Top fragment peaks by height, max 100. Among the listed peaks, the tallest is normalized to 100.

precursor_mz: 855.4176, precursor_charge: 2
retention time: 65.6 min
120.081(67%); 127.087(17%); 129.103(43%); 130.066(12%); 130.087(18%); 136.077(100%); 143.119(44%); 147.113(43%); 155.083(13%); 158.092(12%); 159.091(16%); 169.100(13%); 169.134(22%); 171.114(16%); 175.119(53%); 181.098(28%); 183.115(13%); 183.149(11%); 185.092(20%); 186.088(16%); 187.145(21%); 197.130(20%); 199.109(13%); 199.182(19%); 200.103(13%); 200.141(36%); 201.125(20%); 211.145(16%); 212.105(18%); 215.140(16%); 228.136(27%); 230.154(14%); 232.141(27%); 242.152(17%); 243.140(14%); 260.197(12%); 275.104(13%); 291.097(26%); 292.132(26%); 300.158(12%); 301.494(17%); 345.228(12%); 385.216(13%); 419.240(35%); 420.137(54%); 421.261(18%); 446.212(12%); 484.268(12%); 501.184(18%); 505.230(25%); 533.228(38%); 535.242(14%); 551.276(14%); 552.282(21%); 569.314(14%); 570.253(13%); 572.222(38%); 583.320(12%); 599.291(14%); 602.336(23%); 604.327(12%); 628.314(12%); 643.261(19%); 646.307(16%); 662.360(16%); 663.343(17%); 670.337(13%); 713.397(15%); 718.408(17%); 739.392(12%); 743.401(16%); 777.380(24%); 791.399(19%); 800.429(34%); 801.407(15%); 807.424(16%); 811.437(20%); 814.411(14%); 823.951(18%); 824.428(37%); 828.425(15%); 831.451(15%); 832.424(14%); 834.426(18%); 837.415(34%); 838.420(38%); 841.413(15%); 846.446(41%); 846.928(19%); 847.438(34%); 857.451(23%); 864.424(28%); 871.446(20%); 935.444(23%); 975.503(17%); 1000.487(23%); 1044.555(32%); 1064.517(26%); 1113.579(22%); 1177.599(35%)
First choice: (+27.99)-FDEILEASDGIM(+15.99)VAR
Reliability: 90%
PTMs: formylation on the N-terminus and oxidation on M12; Error: +13.4 ppm; Intensity explained: 23%; Bonds covered: 10 of 14; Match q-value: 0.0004; Source protein: Pyruvate kinase PKM (PKM, P14618); Location: 280-294; Species: Homo sapiens; Order not shown by the fragments: F1-D2, G10-M12, V13-A14
Peak labels: 120.081 imm(F), 420.137 b3, 175.119 y1, 533.228 b4, 1177.599 y11, 800.429 y8-64, 864.424 y8, 291.097 b2, 1064.517 y10, 505.230 a4, 777.380 y7, 935.444 y9, 646.307 b5, 662.360 y6, 713.397 y7-64, 345.228 y3, 158.092 y1-17

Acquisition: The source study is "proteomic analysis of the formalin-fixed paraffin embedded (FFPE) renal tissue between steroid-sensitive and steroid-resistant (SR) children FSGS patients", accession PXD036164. The sample material stems from Homo sapiens. Experimental condition: material: kidney biopsy, formalin-fixed paraffin-embedded; clinical group: focal segmental glomerulosclerosis (children). Protein digestion was performed with trypsin. Note that the data were acquired on Q Exactive HF with HCD fragmentation.